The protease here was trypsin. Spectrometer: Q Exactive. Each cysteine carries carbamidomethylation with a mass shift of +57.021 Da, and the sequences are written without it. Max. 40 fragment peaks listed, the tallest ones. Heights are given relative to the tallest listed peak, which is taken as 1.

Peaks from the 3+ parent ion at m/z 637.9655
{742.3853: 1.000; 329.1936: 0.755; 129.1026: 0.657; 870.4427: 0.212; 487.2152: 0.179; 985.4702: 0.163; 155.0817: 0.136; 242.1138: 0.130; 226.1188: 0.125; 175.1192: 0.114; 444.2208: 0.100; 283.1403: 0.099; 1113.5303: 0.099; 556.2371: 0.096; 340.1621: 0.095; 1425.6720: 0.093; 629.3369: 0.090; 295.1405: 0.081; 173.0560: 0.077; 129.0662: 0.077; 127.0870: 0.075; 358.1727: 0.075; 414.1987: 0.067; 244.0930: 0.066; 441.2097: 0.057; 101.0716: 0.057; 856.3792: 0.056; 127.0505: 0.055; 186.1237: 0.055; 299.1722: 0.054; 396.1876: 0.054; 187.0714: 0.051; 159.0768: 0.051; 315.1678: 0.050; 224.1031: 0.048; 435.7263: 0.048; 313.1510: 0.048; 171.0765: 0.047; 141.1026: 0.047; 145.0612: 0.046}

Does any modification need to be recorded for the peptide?
Yes, it has oxidation on P15.

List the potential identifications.
GDKGEPGSAGADGAP[+15.9949]GKDGPR
Certainty: strong, 90%

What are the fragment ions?
y1 +R at 175.1192, y3 +GP at 329.1936, y4 +D at 444.2208, y6 +GK at 629.3369, y7 +P[+15.9949] at 742.3853, y9 +GA at 870.4427, y9 2+ at 435.7263, y10 +D at 985.4702, y12 +GA at 1113.5303, y16 at 1425.6720, b2 +GD at 173.0560, b4 +KG at 358.1727, b5 +E at 487.2152, b10 at 856.3792, b3-H2O at 283.1403, b4-H2O at 340.1621, b4-NH3 2+ at 171.0765, a2 at 145.0612, internal AG-CO at 101.0716, internal PG-CO at 127.0870, internal AG at 129.0662, internal PG at 155.0817, internal SA at 159.0768, internal KG at 186.1237, internal GE at 187.0714, internal PGS-H2O at 224.1031, internal PGS at 242.1138, internal GAD at 244.0930, internal P[+15.9949]GK at 299.1722, internal PGSA at 313.1510, internal KGE at 315.1678, internal P[+15.9949]GKD at 414.1987, internal PGSAGA at 441.2097

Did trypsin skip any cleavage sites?
The count is 2, after K3 and K17.

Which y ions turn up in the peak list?
y1, y3, y4, y6, y7, y9, y10, y12 and y16.

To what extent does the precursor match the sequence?
Theory gives m/z 637.9646; the error is then +1.5 ppm.

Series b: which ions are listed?
b2, b4, b5 and b10.